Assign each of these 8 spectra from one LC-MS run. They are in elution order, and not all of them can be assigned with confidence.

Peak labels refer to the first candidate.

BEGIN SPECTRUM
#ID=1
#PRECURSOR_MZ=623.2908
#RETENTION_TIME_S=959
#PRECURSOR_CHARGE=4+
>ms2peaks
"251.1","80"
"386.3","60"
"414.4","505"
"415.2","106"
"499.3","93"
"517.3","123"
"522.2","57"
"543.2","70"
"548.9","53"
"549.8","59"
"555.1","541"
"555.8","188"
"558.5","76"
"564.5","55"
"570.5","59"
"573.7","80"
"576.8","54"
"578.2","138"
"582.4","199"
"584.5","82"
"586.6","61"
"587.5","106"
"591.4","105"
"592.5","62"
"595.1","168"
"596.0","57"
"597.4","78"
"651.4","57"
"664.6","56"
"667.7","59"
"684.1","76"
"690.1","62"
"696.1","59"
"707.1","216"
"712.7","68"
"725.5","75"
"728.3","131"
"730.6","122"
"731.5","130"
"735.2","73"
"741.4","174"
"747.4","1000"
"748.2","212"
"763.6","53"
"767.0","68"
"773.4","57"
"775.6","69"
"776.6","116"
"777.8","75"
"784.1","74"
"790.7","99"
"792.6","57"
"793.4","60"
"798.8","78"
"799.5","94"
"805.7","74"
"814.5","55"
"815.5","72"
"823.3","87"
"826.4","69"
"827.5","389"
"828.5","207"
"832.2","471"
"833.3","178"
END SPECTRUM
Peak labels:
m/z 386.3: y3+
m/z 499.3: y4+
m/z 570.5: y5+
m/z 730.6: y6+
m/z 827.5: y7+
m/z 728.3: y18+++
m/z 747.4: y19+++
m/z 251.1: b2+
m/z 826.4: b7+
m/z 832.2: b14++
m/z 555.1: b14+++
m/z 587.5: b15+++
m/z 828.5: y7+ isotope
Proposed peptide: LHGDC(+57.02)QDLQKQHSDPC(+57.02)ALNPR via the M+1 peak [high] or LHGDC(+57.02)QDLQKQ(+0.98)HSDPC(+57.02)ALNPR [very low] or LHGDC(+57.02)QDLQ(+0.98)KQHSDPC(+57.02)ALNPR [very low]
Elemental formula: C101H161N35O35S2
Calculated monoisotopic mass: 2488.1336 Da

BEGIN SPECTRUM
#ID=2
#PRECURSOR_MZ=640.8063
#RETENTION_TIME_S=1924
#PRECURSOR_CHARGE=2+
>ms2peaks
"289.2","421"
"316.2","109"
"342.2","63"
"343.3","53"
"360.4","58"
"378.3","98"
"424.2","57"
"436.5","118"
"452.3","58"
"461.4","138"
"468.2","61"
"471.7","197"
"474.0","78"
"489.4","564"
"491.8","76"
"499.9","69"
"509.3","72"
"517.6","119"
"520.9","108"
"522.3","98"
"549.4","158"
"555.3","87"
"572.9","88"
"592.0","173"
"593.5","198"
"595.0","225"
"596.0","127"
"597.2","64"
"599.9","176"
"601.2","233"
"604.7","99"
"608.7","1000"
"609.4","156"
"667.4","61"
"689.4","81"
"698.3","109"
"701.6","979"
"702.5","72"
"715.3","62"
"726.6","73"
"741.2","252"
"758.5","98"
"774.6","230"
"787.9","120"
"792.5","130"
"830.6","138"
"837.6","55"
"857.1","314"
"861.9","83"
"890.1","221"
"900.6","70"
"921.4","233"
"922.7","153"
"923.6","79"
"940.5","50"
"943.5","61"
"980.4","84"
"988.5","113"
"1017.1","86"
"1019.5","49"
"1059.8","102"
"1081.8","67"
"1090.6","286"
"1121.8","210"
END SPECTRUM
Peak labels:
m/z 360.4: y3+
m/z 489.4: y4+
m/z 701.6: y6+
m/z 289.2: b3+
m/z 452.3: b4+
m/z 792.5: b7+
m/z 921.4: b8+
m/z 424.2: a4+
m/z 702.5: y6+ isotope
Proposed peptide: C(+57.02)AGYKPDEGKR [very high]
Elemental formula: C53H85N17O18S
Calculated monoisotopic mass: 1279.5979 Da

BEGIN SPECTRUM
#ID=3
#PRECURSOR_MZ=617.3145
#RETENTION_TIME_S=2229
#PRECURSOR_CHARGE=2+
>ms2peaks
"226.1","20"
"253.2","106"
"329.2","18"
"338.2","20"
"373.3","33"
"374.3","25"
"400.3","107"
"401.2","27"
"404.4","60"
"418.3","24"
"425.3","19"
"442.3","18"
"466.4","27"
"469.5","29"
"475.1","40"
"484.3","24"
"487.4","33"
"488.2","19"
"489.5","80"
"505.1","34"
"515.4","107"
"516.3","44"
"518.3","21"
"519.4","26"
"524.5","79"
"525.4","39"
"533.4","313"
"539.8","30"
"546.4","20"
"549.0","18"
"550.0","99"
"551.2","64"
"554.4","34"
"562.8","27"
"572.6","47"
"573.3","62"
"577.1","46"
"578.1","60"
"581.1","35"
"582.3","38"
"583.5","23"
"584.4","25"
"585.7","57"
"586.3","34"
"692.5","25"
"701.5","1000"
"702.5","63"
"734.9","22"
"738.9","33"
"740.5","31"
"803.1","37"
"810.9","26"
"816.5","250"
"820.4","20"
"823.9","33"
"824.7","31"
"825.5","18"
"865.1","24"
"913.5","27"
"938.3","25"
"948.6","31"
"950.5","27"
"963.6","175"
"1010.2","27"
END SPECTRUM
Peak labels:
m/z 404.4: y3+
m/z 701.5: y6+
m/z 816.5: y7+
m/z 963.6: y8+
m/z 418.3: b3+
m/z 533.4: b4+
m/z 586.3: y5-H2O+
m/z 253.2: b2-H2O+
m/z 400.3: b3-H2O+
m/z 515.4: b4-H2O+
m/z 913.5: b8-H2O+
m/z 702.5: y6+ isotope
Proposed peptide: (+27.99)-NKFDPSLTQR [high]
Elemental formula: C53H84N16O18
Calculated monoisotopic mass: 1232.6150 Da

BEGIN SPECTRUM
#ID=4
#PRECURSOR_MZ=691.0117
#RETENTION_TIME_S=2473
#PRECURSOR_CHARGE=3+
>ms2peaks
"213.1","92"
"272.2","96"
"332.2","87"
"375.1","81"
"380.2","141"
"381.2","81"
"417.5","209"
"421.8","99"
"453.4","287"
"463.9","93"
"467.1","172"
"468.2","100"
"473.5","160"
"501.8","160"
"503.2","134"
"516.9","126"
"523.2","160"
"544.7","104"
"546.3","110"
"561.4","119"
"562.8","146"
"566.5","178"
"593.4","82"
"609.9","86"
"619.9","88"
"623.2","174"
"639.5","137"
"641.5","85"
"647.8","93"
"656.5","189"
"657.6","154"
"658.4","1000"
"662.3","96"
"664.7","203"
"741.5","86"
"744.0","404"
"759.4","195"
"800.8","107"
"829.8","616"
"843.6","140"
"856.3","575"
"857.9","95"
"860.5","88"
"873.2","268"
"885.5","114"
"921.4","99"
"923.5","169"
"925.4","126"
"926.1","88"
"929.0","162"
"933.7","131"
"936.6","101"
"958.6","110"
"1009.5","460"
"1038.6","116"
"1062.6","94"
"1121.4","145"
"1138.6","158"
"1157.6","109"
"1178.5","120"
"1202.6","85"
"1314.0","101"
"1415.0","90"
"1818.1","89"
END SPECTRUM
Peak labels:
m/z 561.4: y5+
m/z 658.4: y6+
m/z 759.4: y7+
m/z 380.2: y7++
m/z 1009.5: y9+
m/z 1138.6: y10+
m/z 933.7: b7+
m/z 1062.6: b8+
m/z 741.5: y7-H2O+
m/z 566.5: b9-H2O++
m/z 647.8: b10-H2O++
m/z 332.2: y3+ or b2+
Proposed peptide: (+27.99)-FRKPYNVESYTPQTQGK [very low] or FRK(+27.99)PYNVESYTPQTQGK [very low]

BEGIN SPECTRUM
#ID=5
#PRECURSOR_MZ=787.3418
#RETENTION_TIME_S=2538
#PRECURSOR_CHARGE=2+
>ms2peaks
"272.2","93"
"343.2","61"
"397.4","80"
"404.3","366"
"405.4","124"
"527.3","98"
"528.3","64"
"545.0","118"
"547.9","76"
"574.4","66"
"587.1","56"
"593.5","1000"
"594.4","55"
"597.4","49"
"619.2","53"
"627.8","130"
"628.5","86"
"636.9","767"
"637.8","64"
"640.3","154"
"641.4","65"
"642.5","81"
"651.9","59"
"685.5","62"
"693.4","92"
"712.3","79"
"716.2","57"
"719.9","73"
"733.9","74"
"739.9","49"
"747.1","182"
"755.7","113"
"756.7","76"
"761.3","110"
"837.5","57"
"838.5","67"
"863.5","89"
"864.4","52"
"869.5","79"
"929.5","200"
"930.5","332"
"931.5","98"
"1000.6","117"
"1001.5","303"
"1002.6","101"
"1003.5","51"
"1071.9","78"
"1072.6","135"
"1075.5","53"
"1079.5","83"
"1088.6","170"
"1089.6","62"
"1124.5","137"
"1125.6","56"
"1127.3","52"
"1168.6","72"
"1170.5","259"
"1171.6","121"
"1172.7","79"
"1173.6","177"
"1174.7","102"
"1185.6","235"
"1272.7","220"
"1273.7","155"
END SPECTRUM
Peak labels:
m/z 404.3: y3+
m/z 574.4: y5+
m/z 863.5: y7+
m/z 1088.6: y9+
m/z 545.0: y9++
m/z 1185.6: y10+
m/z 593.5: y10++
m/z 1272.7: y11+
m/z 636.9: y11++
m/z 1000.6: b8+
m/z 1170.5: b10+
m/z 685.5: y6-H2O+
m/z 343.2: y6-H2O++
m/z 1168.6: y10-NH3+
m/z 627.8: y11-H2O++
m/z 693.4: b6-H2O+
m/z 405.4: y3+ isotope
m/z 864.4: y7+ isotope
m/z 1089.6: y9+ isotope
m/z 1171.6: b10+ isotope
m/z 1273.7: y11+ isotope
Proposed peptide: (+27.99)-WSSPPQC(+57.02)EGLPC(+57.02)K [moderate] or WS(+27.99)SPPQC(+57.02)EGLPC(+57.02)K [very low]

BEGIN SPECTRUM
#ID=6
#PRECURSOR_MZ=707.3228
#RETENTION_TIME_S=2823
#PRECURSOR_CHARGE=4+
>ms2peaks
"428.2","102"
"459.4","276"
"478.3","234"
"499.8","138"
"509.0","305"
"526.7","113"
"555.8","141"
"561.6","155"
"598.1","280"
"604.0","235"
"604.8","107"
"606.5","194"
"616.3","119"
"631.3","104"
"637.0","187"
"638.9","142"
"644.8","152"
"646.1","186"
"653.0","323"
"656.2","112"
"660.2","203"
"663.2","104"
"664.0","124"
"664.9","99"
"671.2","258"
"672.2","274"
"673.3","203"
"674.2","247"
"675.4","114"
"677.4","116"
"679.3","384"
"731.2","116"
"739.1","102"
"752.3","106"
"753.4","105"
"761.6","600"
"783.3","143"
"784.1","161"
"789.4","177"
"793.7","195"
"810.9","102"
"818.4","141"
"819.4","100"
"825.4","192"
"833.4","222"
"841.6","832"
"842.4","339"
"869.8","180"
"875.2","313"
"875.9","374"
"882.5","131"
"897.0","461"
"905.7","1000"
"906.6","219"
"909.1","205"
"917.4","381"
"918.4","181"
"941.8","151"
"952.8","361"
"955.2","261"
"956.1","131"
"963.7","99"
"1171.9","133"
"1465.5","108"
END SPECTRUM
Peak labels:
m/z 789.4: y6+
m/z 963.7: y8+
m/z 604.0: y10++
m/z 761.6: y13++
m/z 841.6: y14++
m/z 561.6: y14+++
m/z 905.7: y15++
m/z 875.9: y23+++
m/z 818.4: b8+
m/z 917.4: b9+
m/z 459.4: b9++
m/z 509.0: b10++
m/z 810.9: b15++
m/z 897.0: y15-H2O++
m/z 428.2: b5-NH3+
m/z 671.2: b7-H2O+
m/z 672.2: b7-NH3+
m/z 918.4: b9+ isotope
Proposed peptide: TTGGKDEEVVQ(+0.98)C(+57.02)LSDGWSSQPTC(+57.02)RK [moderate]

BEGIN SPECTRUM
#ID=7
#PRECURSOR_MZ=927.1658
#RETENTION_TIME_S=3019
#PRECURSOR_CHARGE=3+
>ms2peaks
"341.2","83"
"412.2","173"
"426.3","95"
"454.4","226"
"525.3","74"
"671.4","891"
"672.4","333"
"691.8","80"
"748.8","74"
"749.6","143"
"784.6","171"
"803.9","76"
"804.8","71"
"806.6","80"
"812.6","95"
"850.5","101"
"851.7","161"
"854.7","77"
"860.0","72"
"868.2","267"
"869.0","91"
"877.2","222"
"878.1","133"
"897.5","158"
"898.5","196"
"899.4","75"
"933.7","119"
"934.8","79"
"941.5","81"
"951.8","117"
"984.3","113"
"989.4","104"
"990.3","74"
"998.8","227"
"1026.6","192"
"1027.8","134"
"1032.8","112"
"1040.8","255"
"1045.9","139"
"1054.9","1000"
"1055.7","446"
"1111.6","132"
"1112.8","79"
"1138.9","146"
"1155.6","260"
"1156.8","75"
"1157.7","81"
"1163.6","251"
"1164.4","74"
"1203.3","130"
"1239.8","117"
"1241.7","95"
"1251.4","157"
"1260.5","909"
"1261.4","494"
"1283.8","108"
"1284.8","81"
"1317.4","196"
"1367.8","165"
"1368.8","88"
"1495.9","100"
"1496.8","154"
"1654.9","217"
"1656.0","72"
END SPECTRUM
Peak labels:
m/z 671.4: y6+
m/z 784.6: y7+
m/z 897.5: y8+
m/z 1026.6: y9+
m/z 1155.6: y10+
m/z 1283.8: y11+
m/z 1163.6: y20++
m/z 341.2: b3+
m/z 454.4: b4+
m/z 850.5: b8+
m/z 951.8: b9+
m/z 1111.6: b10+
m/z 1239.8: b11+
m/z 1496.8: b13+
m/z 748.8: b13++
m/z 998.8: b17++
m/z 1054.9: b18++
m/z 1138.9: b20++
m/z 1203.3: b21++
m/z 1260.5: b22++
m/z 1317.4: b23++
m/z 860.0: y22-H2O+++
m/z 803.9: b14-H2O++
m/z 672.4: y6+ isotope
m/z 1027.8: y9+ isotope
m/z 1112.8: b10+ isotope
m/z 1156.8: y10+ isotope
m/z 1284.8: y11+ isotope
Proposed peptide: ALRLPPTTTC(+57.02)QQ(+0.98)QKEELLPAQDIK [very low] or ALRLPPTTTC(+57.02)QQQ(+0.98)KEELLPAQDIK [very low] or ALRLPPTTTC(+57.02)QQQKEELLPAQDIK via the M+1 peak [very low] or ALRLPPTTTC(+57.02)Q(+0.98)QQKEELLPAQDIK [very low]

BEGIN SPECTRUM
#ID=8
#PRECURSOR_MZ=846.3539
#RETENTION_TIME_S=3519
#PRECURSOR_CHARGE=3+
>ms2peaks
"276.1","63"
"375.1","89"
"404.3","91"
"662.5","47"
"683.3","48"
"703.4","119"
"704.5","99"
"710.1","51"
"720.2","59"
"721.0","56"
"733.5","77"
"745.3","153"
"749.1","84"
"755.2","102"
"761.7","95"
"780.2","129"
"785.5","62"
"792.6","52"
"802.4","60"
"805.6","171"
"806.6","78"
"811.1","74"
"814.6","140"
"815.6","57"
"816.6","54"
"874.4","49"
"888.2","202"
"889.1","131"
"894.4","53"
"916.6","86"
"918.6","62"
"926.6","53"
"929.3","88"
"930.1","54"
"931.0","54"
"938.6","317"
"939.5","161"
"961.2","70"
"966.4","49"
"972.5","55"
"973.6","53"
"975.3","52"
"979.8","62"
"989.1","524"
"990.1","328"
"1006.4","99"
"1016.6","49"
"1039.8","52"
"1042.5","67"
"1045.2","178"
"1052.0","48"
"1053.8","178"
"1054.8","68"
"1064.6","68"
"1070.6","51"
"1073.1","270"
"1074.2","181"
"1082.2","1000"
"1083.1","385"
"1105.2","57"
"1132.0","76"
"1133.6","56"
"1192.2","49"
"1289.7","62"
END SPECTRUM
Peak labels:
m/z 780.2: y12++
m/z 888.2: y14++
m/z 938.6: y15++
m/z 989.1: y16++
m/z 1053.8: y17++
m/z 1082.2: y18++
m/z 276.1: b2+
m/z 375.1: b3+
m/z 814.6: y13-H2O++
m/z 929.3: y15-H2O++
m/z 1073.1: y18-H2O++
m/z 745.3: b7-H2O+
m/z 874.4: b8-H2O+
Proposed peptide: (+27.99)-SC(+57.02)VGETTESTQC(+57.02)EDEELEHLR [very low] or S(+27.99)C(+57.02)VGETTESTQC(+57.02)EDEELEHLR [very low]

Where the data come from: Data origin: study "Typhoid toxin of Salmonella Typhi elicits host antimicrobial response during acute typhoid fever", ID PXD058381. Species of origin: Homo sapiens. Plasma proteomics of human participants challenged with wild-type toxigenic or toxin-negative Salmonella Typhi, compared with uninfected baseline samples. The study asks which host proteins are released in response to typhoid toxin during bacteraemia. Sample conditions: material: blood plasma, immunodepleted of 14 abundant proteins. The proteins had been digested by trypsin. The fragmentation method was CID, and the measurements were made on LTQ Orbitrap Elite. Expect fragment mass errors of up to 0.5 m/z.